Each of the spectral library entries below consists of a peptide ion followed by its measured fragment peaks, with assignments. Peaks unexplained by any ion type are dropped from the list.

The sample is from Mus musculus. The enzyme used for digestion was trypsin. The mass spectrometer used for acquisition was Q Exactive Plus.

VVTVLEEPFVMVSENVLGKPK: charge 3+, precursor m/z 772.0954
171.1492/100 [a2]
1201.6609/69 [y11]
199.1441/62 [b2]
173.1284/61 [int(VT-CO)]
1544.8525/59 [y14]
971.5524/57 [y9]
282.1812/54 [b3-H2O]
201.1229/52 [int(VT)]
1070.6241/40 [y10]
244.1656/37 [y2]
300.1906/37 [b3]
243.1338/36 [int(LE)]
245.1286/31 [int(PF)]
217.1337/24 [int(PF-CO)]
429.2856/21 [y4]
1300.7352/21 [y12]
344.1964/19 [int(PFV)]
372.1758/18 [int(LEE)]
381.2488/17 [b4-H2O]
213.1594/16 [int(VL)]
215.1380/14 [int(LE-CO)]
542.3666/13 [y5]
475.2358/13 [int(PFVM)]
443.2499/12 [int(TVLE)]
958.5073/12 [y17^2]
314.2061/12 [int(TVL)]
755.4772/12 [y7]
1447.7972/10 [y13]
185.1644/10 [int(VL-CO)]
187.1079/6 [int(VS)]
259.0914/6 [int(EE)]
Confidence: 99%